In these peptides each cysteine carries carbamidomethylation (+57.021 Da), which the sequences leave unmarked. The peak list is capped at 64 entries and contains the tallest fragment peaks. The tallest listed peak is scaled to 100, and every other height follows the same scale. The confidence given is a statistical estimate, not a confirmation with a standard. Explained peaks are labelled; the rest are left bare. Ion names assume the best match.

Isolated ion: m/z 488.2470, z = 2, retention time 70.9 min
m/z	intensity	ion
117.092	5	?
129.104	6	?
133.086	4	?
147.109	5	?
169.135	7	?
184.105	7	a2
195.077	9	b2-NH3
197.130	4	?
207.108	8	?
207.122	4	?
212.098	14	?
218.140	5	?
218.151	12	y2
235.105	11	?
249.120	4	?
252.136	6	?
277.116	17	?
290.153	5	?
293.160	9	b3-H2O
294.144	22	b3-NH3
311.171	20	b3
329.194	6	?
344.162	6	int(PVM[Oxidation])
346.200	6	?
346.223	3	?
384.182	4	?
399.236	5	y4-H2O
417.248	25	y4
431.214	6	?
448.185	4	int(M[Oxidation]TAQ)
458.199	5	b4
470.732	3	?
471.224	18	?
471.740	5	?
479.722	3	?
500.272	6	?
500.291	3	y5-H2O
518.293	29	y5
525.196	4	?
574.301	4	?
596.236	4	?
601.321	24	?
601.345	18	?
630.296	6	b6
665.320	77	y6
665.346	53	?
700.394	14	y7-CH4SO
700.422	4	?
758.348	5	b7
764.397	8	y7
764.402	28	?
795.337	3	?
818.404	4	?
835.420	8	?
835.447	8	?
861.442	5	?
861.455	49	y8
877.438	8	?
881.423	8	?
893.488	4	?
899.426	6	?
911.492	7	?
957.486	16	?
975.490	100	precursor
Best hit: NPVM[Oxidation]TAQAK, 99%
Modified residues: oxidation on M4
Elemental formula: C40H70N12O14S
Theoretical neutral mass: 974.4855 Da
Bond coverage: 7 of 8
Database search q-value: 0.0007
Protein match: Cytochrome c-553 (jhp_1148, Q9ZJZ9)
Location: 70-78
Organism: Helicobacter pylori

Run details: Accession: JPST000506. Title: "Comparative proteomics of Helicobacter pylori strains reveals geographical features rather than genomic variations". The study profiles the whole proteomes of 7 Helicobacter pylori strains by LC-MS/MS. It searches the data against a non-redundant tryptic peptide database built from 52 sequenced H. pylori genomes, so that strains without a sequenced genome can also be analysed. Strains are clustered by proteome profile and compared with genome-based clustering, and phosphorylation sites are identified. Recorded for this sample: organism: Helicobacter pylori. Protein cleavage by trypsin.